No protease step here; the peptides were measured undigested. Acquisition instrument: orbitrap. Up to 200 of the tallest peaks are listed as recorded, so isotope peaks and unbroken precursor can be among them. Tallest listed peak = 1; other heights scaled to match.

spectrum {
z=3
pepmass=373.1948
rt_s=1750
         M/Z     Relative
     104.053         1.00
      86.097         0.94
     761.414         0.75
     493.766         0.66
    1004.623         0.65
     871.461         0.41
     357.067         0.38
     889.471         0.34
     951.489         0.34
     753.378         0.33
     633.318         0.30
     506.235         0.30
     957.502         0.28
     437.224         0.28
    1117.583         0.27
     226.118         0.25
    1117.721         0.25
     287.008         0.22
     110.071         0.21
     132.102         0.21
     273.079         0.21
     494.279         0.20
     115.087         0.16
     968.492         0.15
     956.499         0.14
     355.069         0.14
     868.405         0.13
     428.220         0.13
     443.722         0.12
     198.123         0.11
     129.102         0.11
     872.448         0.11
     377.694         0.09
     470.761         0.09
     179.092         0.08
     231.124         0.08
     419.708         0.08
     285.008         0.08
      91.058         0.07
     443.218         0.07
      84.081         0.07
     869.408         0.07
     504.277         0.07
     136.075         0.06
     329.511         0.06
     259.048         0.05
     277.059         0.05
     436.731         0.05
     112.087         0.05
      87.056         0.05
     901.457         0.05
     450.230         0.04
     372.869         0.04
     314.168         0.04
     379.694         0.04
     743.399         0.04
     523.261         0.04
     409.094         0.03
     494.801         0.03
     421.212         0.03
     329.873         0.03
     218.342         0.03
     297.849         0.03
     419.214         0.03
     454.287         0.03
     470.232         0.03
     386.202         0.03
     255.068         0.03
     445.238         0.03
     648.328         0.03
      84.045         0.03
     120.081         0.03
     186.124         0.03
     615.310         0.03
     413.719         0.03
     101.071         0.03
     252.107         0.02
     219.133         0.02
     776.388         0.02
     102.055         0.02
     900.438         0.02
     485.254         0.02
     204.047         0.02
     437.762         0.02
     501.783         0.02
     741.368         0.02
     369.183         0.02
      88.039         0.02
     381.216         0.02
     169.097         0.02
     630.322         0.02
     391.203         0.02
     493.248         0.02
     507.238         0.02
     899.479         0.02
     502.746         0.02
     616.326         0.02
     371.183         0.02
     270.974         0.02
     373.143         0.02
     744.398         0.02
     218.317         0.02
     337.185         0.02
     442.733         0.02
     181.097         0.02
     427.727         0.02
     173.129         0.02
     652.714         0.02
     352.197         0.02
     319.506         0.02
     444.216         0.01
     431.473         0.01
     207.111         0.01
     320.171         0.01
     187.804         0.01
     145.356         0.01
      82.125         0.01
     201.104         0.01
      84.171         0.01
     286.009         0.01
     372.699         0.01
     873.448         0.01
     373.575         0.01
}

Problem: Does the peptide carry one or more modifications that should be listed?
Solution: No, none.

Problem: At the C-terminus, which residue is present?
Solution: Leucine or isoleucine, symbol L/I.

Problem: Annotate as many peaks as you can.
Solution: 84.045 immonium E-H2O | 84.081 immonium K-NH3 | 86.097 immonium L/I | 101.071 immonium Q | 102.055 immonium E | 104.053 immonium M | 112.087 immonium R-NH3 | 132.102 y1+ | 198.123 PQ-CO internal | 201.104 a2+ | 219.133 y2+ | 226.118 PQ internal | 329.511 y8+++ | 381.216 y6++ | 386.202 QKE internal | 436.731 y7-NH3++ | 445.238 y7++ | 485.254 b4+ | 493.766 y8++ | 504.277 y4+ | 615.310 y5-H2O+ | 633.318 y5+ | 743.399 y6-H2O+ | 744.398 y6-H2O+ M+1 | 753.378 b6-NH3+ | 761.414 y6+ | 871.461 y7-H2O+ | 872.448 y7-NH3+ | 873.448 y7-NH3+ M+1 | 889.471 y7+

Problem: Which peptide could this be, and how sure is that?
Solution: MPQKERESI - very high, 99%